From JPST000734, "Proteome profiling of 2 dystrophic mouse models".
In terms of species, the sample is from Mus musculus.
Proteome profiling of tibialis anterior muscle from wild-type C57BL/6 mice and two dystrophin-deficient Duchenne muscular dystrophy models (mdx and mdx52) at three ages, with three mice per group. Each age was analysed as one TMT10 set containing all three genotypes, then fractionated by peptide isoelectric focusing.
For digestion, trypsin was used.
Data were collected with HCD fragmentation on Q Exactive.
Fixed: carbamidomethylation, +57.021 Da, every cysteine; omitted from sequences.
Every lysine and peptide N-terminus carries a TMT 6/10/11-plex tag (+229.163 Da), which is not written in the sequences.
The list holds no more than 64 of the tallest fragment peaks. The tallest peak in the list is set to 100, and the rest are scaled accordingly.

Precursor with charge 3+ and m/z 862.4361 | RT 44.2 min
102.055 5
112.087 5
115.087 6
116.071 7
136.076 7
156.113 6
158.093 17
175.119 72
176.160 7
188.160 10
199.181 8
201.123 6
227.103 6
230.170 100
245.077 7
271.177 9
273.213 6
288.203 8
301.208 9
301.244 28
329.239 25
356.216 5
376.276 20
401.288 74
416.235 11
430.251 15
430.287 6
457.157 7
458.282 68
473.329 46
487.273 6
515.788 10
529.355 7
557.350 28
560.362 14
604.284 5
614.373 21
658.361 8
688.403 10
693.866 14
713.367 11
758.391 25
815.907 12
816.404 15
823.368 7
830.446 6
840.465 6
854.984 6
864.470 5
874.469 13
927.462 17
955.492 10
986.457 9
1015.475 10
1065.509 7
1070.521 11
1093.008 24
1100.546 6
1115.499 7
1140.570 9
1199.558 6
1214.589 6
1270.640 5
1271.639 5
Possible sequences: {"VEVGPEDDEVGAERGEATDLLR": 0.99}
Mods: only the fixed ones
Molecular formula: C105[13C]4H178N29[15N]O42
Theoretical neutral mass: 2584.2819 Da
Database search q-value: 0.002
Organism: Mus musculus
Observed mass: 2584.286 Da
Termini: one end was not made by the enzyme
Order not fixed by the main ion series: P5-E6, V10-E13, G15-E16, A17-D19
Labelled peaks: 102.055 (imm(E)) | 112.087 (imm(R-17)) | 158.093 (y1-17) | 175.119 (y1) | 227.103 (internal PE) | 230.170 (cleaved tag) | 245.077 (internal ED) | 271.177 (y2-17) | 288.203 (y2) | 301.244 (a1) | 329.239 (b1) | 401.288 (y3) | 430.287 (a2) | 457.157 (internal PEDD) | 458.282 (b2) | 515.788 (y9^2) | 529.355 (a3) | 557.350 (b3) | 614.373 (b4) | 688.403 (y6) | 693.866 (y13^2) | 758.391 (y14^2) | 815.907 (y15^2) | 816.404 (y15^2 isotope) | 840.465 (b6) | 874.469 (y8) | 955.492 (b7) | 986.457 (y18^2) | 1070.521 (b8) | 1093.008 (b19^2) | 1199.558 (b9) | 1270.640 (y12-17) | 1271.639 (y12-17 isotope)